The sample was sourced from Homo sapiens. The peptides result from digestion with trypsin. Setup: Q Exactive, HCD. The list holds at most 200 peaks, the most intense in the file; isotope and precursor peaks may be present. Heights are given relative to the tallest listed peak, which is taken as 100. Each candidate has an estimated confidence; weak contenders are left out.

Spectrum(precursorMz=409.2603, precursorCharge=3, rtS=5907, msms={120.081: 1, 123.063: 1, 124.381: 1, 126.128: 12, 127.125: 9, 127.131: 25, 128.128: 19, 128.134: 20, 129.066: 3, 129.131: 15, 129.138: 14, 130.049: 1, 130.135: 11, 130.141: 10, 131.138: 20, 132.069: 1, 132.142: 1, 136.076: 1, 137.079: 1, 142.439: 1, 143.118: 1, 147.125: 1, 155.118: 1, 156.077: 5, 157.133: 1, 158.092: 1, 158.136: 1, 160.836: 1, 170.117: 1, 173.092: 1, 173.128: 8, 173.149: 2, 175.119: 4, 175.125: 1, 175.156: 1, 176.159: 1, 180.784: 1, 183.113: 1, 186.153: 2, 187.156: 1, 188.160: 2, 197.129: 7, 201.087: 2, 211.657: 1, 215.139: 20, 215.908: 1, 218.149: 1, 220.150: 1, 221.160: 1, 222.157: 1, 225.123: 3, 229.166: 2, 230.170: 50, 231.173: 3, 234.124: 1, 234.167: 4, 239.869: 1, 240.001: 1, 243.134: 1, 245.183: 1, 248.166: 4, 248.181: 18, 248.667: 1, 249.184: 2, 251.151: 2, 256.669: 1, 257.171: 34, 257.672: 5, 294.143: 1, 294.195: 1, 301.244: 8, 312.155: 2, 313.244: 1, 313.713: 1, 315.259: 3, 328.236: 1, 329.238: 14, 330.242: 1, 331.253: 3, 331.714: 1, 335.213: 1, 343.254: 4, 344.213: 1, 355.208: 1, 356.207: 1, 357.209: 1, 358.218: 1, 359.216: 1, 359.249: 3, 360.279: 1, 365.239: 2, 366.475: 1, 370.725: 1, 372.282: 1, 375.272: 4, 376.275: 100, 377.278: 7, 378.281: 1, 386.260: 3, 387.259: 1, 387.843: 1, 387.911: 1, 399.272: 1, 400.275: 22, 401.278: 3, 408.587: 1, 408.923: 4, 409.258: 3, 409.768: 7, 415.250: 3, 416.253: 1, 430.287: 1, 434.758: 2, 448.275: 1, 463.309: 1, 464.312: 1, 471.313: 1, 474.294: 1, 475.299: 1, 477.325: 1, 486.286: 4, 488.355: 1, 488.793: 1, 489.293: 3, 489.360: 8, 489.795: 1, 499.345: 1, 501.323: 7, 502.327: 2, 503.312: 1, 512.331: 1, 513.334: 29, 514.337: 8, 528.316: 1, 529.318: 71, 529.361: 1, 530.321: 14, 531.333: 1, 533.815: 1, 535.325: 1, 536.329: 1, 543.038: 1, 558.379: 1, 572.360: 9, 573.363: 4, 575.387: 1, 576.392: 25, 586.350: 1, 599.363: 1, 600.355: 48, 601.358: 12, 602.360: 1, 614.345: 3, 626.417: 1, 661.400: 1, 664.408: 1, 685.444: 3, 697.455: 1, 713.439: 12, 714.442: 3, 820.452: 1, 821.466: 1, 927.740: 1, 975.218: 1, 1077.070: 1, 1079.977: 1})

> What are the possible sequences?
(+229.16)-VAEALHK(+229.16) (confidence 99%)

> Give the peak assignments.
- 376.28: y(1)
- 513.33: y(2)
- 257.17: y(2) 2+
- 626.42: y(3)
- 313.71: y(3) 2+
- 697.46: y(4)
- 329.24: b(1)
- 400.28: b(2)
- 529.32: b(3)
- 600.36: b(4)
- 713.44: b(5)
- 359.25: y(1)-NH3
- 301.24: a(1)
- 372.28: a(2)
- 501.32: a(3)
- 572.36: a(4)
- 685.44: a(5)
- 409.26: prec 3+
- 173.09: int AE-CO
- 201.09: int AE
- 251.15: int LH
- 230.17: whole tag
- 126.13: reporter ion
- 127.13: reporter ion
- 127.13: reporter ion
- 128.13: reporter ion
- 128.13: reporter ion
- 129.13: reporter ion
- 129.14: reporter ion
- 130.14: reporter ion
- 130.14: reporter ion
- 131.14: reporter ion
- 132.14: reporter ion M+1
- 231.17: whole tag M+1
- 257.67: y(2) 2+ M+1
- 330.24: b(1) M+1
- 377.28: y(1) M+1
- 378.28: y(1) M+2
- 401.28: b(2) M+1
- 502.33: a(3) M+1
- 514.34: y(2) M+1
- 530.32: b(3) M+1
- 573.36: a(4) M+1
- 601.36: b(4) M+1
- 602.36: b(4) M+2
- 714.44: b(5) M+1